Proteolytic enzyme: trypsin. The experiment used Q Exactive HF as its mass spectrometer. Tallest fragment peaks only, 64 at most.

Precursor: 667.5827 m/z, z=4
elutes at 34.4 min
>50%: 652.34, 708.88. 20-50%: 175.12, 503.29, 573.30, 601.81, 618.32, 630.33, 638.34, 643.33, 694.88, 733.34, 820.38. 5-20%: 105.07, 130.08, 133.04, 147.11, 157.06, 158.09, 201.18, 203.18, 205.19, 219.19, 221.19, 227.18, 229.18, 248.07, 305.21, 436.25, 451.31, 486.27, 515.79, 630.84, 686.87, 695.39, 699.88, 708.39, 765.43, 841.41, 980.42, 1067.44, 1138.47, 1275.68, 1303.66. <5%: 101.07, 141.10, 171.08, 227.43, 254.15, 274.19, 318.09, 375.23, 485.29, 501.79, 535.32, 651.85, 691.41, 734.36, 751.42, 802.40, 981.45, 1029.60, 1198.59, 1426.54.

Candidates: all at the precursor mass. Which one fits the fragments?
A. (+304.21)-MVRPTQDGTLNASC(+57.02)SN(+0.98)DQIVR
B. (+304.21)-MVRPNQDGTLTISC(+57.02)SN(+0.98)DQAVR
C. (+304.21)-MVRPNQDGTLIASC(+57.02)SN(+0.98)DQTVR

(C)

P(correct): 0.99
Identified fragments: 101.07 Q immonium | 133.04 C(cam) immonium | 158.09 y1-NH3+ | 175.12 y1+ | 227.18 LI internal | 248.07 SC(+57.02) internal | 274.19 y2+ | 318.09 SN(+0.98)D internal | 375.23 y3+ | 436.25 b1+ | 485.29 y4-H2O+ | 486.27 y4-NH3+ | 503.29 y4+ | 515.79 b6++ | 535.32 b2+ | 573.30 b7++ | 601.81 b8++ | 618.32 y5+ | 643.33 b9-H2O++ | 652.34 b9++ | 691.41 b3+ | 699.88 b10-H2O++ | 708.88 b10++ | 733.34 y6+ | 765.43 b11++ | 820.38 y7+ | 980.42 y8+ | 1067.44 y9+ | 1138.47 y10+ | 1275.68 a9+ | 1303.66 b9+